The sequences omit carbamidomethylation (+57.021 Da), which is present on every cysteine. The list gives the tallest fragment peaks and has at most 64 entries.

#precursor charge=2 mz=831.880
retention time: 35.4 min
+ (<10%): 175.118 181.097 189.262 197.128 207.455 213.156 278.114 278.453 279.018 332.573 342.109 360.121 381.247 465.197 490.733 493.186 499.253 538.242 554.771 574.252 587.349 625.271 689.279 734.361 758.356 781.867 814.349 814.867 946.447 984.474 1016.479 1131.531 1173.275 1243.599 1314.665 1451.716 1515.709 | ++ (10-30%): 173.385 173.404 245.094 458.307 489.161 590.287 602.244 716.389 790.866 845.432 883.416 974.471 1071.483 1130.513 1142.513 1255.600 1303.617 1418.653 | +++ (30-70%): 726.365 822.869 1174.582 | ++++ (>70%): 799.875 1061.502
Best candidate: M[Oxidation]PDELSEEEEGLLR
Reliability: almost certain, 99%
Calculated mass: 1661.7454 Da
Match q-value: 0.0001
Protein match: Chaperone protein DnaJ (dnaJ2, A0A0D8FSR9)
Order not shown by the fragments: G11-L13
Peak identities: 175.12 y1+, 458.31 y4+, 587.35 y5+, 716.39 y6+, 845.43 y7+, 974.47 y8+, 1061.50 y9+, 1174.58 y10+, 1303.62 y11+, 1418.65 y12+, 1515.71 y13+, 758.36 y13++, 245.09 b2+, 360.12 b3+, 489.16 b4+, 602.24 b5+, 689.28 b6+, 181.10 b2-CH4SO+, 342.11 b3-H2O+, 574.25 a5+, 799.88 parent-CH4SO++, 822.87 parent-H2O++

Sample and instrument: In terms of species, the sample is from Ferrimicrobium acidiphilum DSM 19497. Recorded for this sample: run type: fraction series; strain: DSM 19497; material: cells; fraction: basic reverse phase fraction 02. Peptides were produced with trypsin as the protease. How were the spectra acquired? On Orbitrap Fusion, using HCD.